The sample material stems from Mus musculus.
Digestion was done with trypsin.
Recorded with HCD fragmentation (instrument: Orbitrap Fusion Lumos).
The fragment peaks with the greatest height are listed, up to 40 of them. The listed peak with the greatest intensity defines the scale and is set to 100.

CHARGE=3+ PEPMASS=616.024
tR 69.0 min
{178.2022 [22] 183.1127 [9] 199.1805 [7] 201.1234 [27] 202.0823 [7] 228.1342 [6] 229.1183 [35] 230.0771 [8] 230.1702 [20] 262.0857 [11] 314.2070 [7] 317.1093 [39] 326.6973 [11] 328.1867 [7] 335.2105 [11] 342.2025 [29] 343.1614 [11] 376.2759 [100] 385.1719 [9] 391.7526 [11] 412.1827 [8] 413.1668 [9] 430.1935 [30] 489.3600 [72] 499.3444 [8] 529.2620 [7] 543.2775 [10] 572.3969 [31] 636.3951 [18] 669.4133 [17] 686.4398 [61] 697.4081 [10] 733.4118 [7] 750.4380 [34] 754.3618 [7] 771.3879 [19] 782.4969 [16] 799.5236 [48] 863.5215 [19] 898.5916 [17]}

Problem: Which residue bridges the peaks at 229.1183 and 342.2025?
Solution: The two peaks differ by 113.0842; this matches leucine or isoleucine (L/I), residue mass 113.0841.

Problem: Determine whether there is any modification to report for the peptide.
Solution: Yes, this peptide has oxidation on M12 and a TMT 6/10/11-plex tag on K14.

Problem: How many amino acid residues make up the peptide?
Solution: It contains 14 residues.

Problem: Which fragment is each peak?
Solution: y1 +K[+229.1629] = 376.2759, y2 +L = 489.3600, y3 +M[+15.9949] = 636.3951, y4 +N = 750.4380, y5 +I = 863.5215, b2 +LD = 229.1183, b3 +I = 342.2025, b7 = 771.3879, y3-CH4SO = 572.3969, y4-CH4SO = 686.4398, y4-NH3 = 733.4118, y5-CH4SO = 799.5236, y6-CH4SO = 898.5916, b7-NH3 = 754.3618, a2 = 201.1234, a3 = 314.2070, int. SN = 202.0823, int. IN = 228.1342, int. ND = 230.0771, int. NM[+15.9949] = 262.0857, int. SND = 317.1093, int. DLV = 328.1867, int. NDL = 343.1614, int. LSND = 430.1935, whole tag = 230.1702

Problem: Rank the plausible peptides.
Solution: LDILSNDLVINM[+15.9949]LK[+229.1629] (0.99)